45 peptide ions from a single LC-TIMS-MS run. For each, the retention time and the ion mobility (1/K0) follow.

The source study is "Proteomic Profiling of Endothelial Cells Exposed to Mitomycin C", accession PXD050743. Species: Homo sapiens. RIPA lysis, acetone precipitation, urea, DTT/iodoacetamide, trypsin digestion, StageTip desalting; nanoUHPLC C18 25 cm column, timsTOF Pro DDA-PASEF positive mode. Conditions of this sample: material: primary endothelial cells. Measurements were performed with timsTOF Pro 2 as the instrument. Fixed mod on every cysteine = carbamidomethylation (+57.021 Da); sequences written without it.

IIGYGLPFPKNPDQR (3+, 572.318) RT 39.0 min; 1/K0 = 0.849
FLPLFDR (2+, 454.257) RT 45.4 min; 1/K0 = 0.800
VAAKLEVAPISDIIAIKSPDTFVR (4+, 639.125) RT 54.3 min; 1/K0 = 0.979
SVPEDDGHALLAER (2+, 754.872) RT 18.9 min; 1/K0 = 1.023
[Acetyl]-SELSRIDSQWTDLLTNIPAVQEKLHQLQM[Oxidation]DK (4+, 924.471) RT 46.8 min; 1/K0 = 0.987
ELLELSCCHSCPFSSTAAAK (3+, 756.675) RT 33.2 min; 1/K0 = 0.909
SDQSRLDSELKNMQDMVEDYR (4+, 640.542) RT 46.7 min; 1/K0 = 0.858
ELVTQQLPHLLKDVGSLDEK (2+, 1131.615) RT 50.1 min; 1/K0 = 1.303
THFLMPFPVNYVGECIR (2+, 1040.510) RT 55.7 min; 1/K0 = 1.171
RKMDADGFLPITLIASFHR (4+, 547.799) RT 56.4 min; 1/K0 = 0.858
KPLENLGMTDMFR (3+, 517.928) RT 38.4 min; 1/K0 = 0.758
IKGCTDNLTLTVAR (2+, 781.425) RT 22.2 min; 1/K0 = 1.030
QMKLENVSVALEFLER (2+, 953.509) RT 56.1 min; 1/K0 = 1.132
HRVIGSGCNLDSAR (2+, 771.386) RT 8.8 min; 1/K0 = 1.007
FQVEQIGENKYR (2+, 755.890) RT 19.7 min; 1/K0 = 1.031
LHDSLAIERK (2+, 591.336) RT 10.4 min; 1/K0 = 0.943
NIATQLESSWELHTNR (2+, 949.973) RT 41.8 min; 1/K0 = 1.196
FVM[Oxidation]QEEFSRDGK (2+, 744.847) RT 12.8 min; 1/K0 = 0.990
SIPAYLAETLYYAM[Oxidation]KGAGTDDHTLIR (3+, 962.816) RT 56.0 min; 1/K0 = 1.176
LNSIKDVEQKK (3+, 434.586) RT 8.6 min; 1/K0 = 0.707
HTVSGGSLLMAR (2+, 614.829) RT 18.4 min; 1/K0 = 0.928
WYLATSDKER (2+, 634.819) RT 17.3 min; 1/K0 = 0.966
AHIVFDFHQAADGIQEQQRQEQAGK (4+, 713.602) RT 30.0 min; 1/K0 = 0.955
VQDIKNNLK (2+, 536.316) RT 8.7 min; 1/K0 = 0.882
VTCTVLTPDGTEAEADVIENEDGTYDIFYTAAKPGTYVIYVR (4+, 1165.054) RT 59.1 min; 1/K0 = 1.128
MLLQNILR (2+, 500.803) RT 46.4 min; 1/K0 = 0.865
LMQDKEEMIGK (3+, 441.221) RT 13.2 min; 1/K0 = 0.709
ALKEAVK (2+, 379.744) RT 6.2 min; 1/K0 = 0.746
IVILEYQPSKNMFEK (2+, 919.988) RT 41.3 min; 1/K0 = 1.157
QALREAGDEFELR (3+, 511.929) RT 23.2 min; 1/K0 = 0.791
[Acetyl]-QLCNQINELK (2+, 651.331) RT 28.6 min; 1/K0 = 0.962
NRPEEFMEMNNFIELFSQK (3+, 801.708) RT 60.4 min; 1/K0 = 0.904
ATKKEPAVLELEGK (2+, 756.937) RT 16.5 min; 1/K0 = 1.039
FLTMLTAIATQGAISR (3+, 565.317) RT 56.9 min; 1/K0 = 0.881
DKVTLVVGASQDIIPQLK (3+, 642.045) RT 49.8 min; 1/K0 = 0.949
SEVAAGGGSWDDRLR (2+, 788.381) RT 18.7 min; 1/K0 = 1.091
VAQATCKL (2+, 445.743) RT 10.0 min; 1/K0 = 0.771
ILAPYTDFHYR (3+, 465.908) RT 31.6 min; 1/K0 = 0.760
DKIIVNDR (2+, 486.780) RT 9.1 min; 1/K0 = 0.840
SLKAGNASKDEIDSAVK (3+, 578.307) RT 11.3 min; 1/K0 = 0.860
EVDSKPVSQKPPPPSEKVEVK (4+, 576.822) RT 11.0 min; 1/K0 = 0.895
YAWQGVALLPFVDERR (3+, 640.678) RT 56.9 min; 1/K0 = 0.936
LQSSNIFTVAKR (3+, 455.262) RT 23.5 min; 1/K0 = 0.772
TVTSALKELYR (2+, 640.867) RT 27.3 min; 1/K0 = 0.971
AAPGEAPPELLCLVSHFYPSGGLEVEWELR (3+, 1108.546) RT 62.7 min; 1/K0 = 1.080